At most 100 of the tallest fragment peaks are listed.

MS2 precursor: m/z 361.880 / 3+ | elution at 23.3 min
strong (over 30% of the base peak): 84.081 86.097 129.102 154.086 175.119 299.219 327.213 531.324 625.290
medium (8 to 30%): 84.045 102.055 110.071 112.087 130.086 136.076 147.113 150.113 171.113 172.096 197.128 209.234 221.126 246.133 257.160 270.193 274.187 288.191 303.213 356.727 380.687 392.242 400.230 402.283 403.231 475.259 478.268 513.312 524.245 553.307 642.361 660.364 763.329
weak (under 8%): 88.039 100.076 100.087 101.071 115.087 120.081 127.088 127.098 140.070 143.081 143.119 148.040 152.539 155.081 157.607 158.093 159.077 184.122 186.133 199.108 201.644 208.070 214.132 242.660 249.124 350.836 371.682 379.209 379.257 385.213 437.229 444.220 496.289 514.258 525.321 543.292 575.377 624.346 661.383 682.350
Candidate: [Carbamidomethyl]-RLPEEVRK
Posterior probability: 85%
Alternative assignments: anything else (prob. 15%)
Modifications: carbamidomethylation on the N-terminus
Chemical formula: C46H82N16O14
Explained intensity: 47%
Bonds covered: 7 of 7
Protein: Cytochrome P450 (RAM_03255, A0A9R0NR85)
Species: Amycolatopsis mediterranei
Neutral mass: 1082.618 Da
Order taken from the database: none
Assigned peaks: 147.11 is y1 | 303.21 is y2 | 402.28 is y3 | 201.64 is y3++ | 531.32 is y4 | 660.36 is y5 | 379.21 is y6++ | 214.13 is b1 | 327.21 is b2 | 553.31 is b4 | 682.35 is b5 | 129.10 is y1-H2O | 130.09 is y1-NH3 | 513.31 is y4-H2O | 257.16 is y4-H2O++ | 642.36 is y5-H2O | 186.13 is a1 | 299.22 is a2 | 514.26 is EEVR internal | 84.05 is imm. E-H2O | 84.08 is imm. K-NH3 | 86.10 is imm. L/I | 102.06 is imm. E | 112.09 is imm. R-NH3

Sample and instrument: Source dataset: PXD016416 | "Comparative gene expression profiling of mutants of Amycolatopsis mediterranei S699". The origin of the sample is Amycolatopsis mediterranei S699. Sample details: material: cells. Proteolysis was carried out with trypsin. The instrument used was Q Exactive.